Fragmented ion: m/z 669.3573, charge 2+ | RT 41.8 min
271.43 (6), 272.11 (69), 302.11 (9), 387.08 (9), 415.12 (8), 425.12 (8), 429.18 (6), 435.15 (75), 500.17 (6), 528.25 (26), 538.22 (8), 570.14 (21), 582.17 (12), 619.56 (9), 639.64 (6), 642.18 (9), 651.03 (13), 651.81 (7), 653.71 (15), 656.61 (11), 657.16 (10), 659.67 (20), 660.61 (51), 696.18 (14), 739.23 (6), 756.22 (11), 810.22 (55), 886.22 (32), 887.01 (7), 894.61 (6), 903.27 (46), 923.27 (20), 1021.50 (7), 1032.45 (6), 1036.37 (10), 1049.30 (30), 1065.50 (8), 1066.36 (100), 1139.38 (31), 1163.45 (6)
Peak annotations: 272.11 = y2 +PR | 435.15 = y3 +Y | 582.17 = y4 +F | 696.18 = y5 +N | 810.22 = y6 +N | 923.27 = y7 +L | 1036.37 = y8 +L | 1139.38 = y9 +C | 570.14 = y9²⁺ | 619.56 = y10²⁺ +V | 302.11 = b3 +VVC | 415.12 = b4 +L | 528.25 = b5 +L | 642.18 = b6 +N | 756.22 = b7 +N | 903.27 = b8 +F | 1066.36 = b9 +Y | 1163.45 = b10 +P | 739.23 = b7-NH3 | 1049.30 = b9-NH3 | 387.08 = a4 | 500.17 = a5 | 660.61 = precursor-H2O²⁺
Proposed peptides: {"VVCLLNNFYPR": "very strong"}
Elemental formula: C62H96N16O15S
Calculated mass: 1336.6962 Da
Intensity explained: 78%
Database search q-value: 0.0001
Measured neutral mass: 1336.700 Da
Peptide ends: one end was not made by the enzyme
Order not shown by the fragments: none

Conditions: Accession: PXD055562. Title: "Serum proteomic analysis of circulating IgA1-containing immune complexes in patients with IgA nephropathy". The sample originates from Homo sapiens. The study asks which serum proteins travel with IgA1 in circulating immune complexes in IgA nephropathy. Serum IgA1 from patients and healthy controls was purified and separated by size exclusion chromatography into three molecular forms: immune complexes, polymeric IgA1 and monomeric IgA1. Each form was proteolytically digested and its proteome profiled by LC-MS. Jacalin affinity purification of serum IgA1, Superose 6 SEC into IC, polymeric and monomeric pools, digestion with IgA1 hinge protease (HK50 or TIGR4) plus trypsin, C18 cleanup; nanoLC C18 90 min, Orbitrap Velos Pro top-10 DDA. The digest was prepared with trypsin. MS instrument: LTQ Orbitrap Velos. The fragment scans are low resolution (about ±0.5 m/z).